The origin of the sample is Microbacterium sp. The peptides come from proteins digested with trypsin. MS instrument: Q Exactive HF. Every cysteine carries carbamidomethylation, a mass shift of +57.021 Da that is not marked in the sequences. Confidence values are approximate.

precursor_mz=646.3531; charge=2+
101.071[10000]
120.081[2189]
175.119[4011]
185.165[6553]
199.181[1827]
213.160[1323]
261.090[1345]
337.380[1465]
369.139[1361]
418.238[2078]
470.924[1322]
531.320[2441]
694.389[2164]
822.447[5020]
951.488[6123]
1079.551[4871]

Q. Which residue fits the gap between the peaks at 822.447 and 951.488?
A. Difference 129.041, in line with glutamate (E) (residue mass 129.043).

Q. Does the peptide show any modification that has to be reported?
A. No modification to report.

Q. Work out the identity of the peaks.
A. 175.119 y1 +R | 418.238 y4 +TAA | 531.320 y5 +I | 694.389 y6 +Y | 822.447 y7 +Q | 951.488 y8 +E | 1079.551 y9 +Q | 213.160 b2 +VL | 185.165 a2 | 101.071 Q immonium

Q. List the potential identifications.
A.
#1 VLQEQYITAAR [99%]

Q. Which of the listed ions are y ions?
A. y1, y4, y5, y6, y7, y8 and y9.

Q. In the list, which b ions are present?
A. b2.

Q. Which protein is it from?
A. ABC transporter permease (NMQ05_18035, A0ACD4B5T7, Microbacterium maritypicum), residues 171 to 181; it is shared, with other genes numbering 1.

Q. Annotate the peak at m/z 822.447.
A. The peak at m/z 822.447 is assigned to y7, which represents the last 7 residues (QYITAAR), charge 1+.